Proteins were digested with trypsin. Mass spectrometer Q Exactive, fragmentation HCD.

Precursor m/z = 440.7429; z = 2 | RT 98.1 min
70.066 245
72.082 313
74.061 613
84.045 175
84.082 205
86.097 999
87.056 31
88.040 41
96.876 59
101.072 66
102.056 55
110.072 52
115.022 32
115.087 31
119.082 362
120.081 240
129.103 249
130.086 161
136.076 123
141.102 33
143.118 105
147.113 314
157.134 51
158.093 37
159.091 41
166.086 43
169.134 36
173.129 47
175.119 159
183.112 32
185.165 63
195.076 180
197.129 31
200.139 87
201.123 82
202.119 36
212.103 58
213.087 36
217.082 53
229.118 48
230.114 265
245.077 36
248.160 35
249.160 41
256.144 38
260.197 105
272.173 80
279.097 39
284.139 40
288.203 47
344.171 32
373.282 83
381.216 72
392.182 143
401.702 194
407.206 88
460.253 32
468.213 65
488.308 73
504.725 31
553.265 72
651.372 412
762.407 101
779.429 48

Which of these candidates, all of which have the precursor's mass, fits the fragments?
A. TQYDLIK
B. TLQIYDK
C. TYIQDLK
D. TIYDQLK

TQYDLIK, listed as A. Match counts for b and y ions: 7 for A, 2 for B, 3 for C and 3 for D.

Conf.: 99%
Fragment matches: imm. L/I 86.097 | a(1) 74.061 | y(5) 651.372 | y(1) 147.113 | b(2) 230.114 | y(1)-H2O 129.103 | imm. K-NH3 84.082 | imm. Q-NH3 84.045 | y(1)-NH3 130.086 | int(YDL) 392.182 | imm. Y 136.076 | y(2) 260.197 | y(6)-NH3 762.407 | y(3) 373.282 | int(DL-CO) 201.123 | y(4) 488.308 | y(6)-H2O++ 381.216 | imm. Q 101.072 | b(2)-H2O 212.103 | int(DL) 229.118 | y(6) 779.429 | imm. D 88.040 | int(YD) 279.097 | b(2)-NH3 213.087 | a(2) 202.119